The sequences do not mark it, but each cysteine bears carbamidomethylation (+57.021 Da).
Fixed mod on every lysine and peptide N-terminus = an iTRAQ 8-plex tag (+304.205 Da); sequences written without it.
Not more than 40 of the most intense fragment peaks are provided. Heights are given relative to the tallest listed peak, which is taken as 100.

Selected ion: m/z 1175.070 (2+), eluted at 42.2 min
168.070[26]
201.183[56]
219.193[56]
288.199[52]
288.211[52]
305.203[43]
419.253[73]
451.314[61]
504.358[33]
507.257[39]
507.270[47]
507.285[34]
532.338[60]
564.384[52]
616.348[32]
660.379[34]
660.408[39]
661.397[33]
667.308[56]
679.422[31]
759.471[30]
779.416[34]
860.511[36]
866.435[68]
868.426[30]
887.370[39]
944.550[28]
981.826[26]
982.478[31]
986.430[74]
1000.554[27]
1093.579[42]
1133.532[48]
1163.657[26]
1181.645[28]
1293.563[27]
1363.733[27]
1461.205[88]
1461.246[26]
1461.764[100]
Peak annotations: {"451.31": "y1", "679.42": "y3", "1363.73": "y8", "507.27": "b2", "667.31": "b3", "887.37": "b5", "1133.53": "b7", "1293.56": "b8"}
Proposed sequence: SDCYGVFCLTYDLK
Match probability: 99%
Cleavages seen: 8 of 13 | Residues whose order the peaks leave open: S1-D2, Y4-G5, L9-Y11, D12-L13

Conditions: The material is from Arachis hypogaea. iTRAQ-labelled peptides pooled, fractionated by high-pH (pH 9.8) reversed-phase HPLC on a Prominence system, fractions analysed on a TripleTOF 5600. Recorded for this sample: run type: fraction series; material: shell; extract: high-pH reversed-phase peptide fraction; itraq channels: mixed treatment conditions. enzyme=trypsin. Spectra were acquired on TripleTOF 5600.